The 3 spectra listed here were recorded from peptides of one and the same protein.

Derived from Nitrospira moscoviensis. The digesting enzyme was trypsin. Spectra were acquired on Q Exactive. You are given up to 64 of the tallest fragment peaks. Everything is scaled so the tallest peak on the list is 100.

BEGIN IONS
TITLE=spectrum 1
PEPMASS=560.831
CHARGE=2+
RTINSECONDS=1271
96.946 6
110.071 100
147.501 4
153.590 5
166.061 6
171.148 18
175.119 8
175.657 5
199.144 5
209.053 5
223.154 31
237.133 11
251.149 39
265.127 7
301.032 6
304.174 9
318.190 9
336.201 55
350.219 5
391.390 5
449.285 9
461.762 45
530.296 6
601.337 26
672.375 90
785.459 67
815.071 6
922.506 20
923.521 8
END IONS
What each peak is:
ion	m/z
H immonium	110.071
y7	672.375
y8	785.459
b3	336.201
y9++	461.762
HL internal	251.149
HL-CO internal	223.154
y6	601.337
y9	922.506
a2	171.148
VH internal	237.133
b4	449.285
b3-H2O	318.190
y1	175.119
y5	530.296
b2	199.144
VHL internal	350.219
Assignment: VVHLAAQAGVR
Confidence in the match: 99%
Alternative assignments: none

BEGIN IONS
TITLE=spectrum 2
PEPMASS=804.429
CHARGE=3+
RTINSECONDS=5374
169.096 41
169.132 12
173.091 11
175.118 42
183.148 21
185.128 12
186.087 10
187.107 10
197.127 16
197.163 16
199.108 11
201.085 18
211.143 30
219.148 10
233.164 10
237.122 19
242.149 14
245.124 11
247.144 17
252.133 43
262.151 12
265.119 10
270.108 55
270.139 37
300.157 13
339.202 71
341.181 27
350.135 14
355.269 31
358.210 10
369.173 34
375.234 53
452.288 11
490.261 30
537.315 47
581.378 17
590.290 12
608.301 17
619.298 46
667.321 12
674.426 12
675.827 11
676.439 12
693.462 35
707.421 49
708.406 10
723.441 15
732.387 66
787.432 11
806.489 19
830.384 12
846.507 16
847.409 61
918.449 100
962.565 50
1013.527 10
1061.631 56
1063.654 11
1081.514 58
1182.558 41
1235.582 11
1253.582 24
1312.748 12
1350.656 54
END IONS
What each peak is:
ion	m/z
y8	918.449
PLQ internal	339.202
y6	732.387
y7	847.409
y9	1081.514
b10	1061.631
PGD internal	270.108
y12	1350.656
y3	375.234
b9	962.565
y5	619.298
y1	175.118
y10	1182.558
PA internal	169.096
b6	693.462
PGDV internal	369.173
b3	355.269
y4	490.261
LP internal	211.143
LP-CO internal	183.148
y4-NH3++	237.122
PLQPGD internal	608.301
VP internal	197.127
LQ internal	242.149
YAD internal	350.135
y7-NH3	830.384
y12-NH3++	667.321
b3-H2O++	169.132
y2	262.151
b6-NH3	676.439
b13-H2O	1312.748
LPLQ internal	452.288
y2-NH3	245.124
AT internal	173.091
y11-H2O	1235.582
y12++	675.827
y3-NH3	358.210
TY internal	265.119
Assignment: KLLPLQPGDVPATYADIEDLSR
Confidence in the match: 99%
Alternative assignments: none

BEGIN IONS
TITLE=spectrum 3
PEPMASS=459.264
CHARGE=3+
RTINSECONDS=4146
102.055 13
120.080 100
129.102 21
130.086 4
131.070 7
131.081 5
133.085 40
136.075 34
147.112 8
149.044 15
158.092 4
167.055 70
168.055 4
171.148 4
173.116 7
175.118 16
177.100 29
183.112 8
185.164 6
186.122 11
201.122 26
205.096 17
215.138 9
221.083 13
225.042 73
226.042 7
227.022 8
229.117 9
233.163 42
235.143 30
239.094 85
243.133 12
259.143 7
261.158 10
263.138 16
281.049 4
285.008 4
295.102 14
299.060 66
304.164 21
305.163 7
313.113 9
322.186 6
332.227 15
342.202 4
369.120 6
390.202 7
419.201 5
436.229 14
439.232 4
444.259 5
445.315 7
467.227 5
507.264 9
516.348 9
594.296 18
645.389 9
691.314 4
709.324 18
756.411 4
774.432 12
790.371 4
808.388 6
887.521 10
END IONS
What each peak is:
ion	m/z
F immonium	120.080
a2	233.163
y1-H2O	129.102
y3	332.227
E immonium	102.055
y7	774.432
y8	887.521
b2	261.158
y6	645.389
y5	516.348
y1	147.112
b3	390.202
y4	445.315
y8++	444.259
y1-NH3	130.086
IEV internal	342.202
y7-H2O	756.411
Assignment: FIEVLEEAIGKK
Confidence in the match: 99%
Alternative assignments: none
Another precursor seems to contribute: GFVYVVDSANFR (3+, m/z 458.56): y1 175.118, b2 205.096, b3 304.164, y2 322.186, y3 436.229, b4 467.227, y4 507.264, y5 594.296, y6 709.324, y7 808.388

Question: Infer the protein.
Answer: Putative 37.6 kDa protein in cld 5'region (NITMOv2_4523, A0A0K2GJV1).

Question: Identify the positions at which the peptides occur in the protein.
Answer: VVHLAAQAGVR (85-95), FIEVLEEAIGKK (277-288), KLLPLQPGDVPATYADIEDLSR (292-313).

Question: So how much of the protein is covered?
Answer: 13% of the sequence (45 out of 340 residues).